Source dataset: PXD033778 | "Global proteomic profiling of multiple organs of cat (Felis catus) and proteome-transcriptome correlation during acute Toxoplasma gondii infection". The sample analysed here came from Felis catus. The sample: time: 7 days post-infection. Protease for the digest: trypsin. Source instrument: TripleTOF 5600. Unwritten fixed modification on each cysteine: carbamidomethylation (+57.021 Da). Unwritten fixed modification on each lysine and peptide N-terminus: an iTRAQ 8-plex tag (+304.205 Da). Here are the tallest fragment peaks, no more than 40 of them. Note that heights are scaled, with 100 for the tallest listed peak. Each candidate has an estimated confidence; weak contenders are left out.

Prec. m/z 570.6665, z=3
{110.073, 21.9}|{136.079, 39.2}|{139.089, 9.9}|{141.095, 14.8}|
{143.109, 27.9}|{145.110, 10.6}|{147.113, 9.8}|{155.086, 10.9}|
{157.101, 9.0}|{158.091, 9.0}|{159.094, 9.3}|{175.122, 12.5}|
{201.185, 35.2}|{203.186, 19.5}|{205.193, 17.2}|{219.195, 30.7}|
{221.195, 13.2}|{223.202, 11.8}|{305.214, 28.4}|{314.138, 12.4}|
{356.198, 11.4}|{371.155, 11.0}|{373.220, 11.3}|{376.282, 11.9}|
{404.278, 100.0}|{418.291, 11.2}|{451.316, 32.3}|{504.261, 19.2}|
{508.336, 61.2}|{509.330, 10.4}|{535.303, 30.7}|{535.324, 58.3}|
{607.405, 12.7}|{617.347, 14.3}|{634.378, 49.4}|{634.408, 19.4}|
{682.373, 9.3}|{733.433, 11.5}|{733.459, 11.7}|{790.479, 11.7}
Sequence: VMVVGPTDVGK (prob. 0.99)
PTMs: only the fixed ones
Calculated mass: 1709.0007 Da
Error: -13.5 ppm
Neutral mass: 1708.978 Da
Residues the ladder does not order: P6-D8
Fragment ions: 451.32: y1+, 508.34: y2+, 607.41: y3+, 404.28: b1+, 535.32: b2+, 634.38: b3+, 733.46: b4+, 790.48: b5+, 376.28: a1+, 371.16: internal GPTD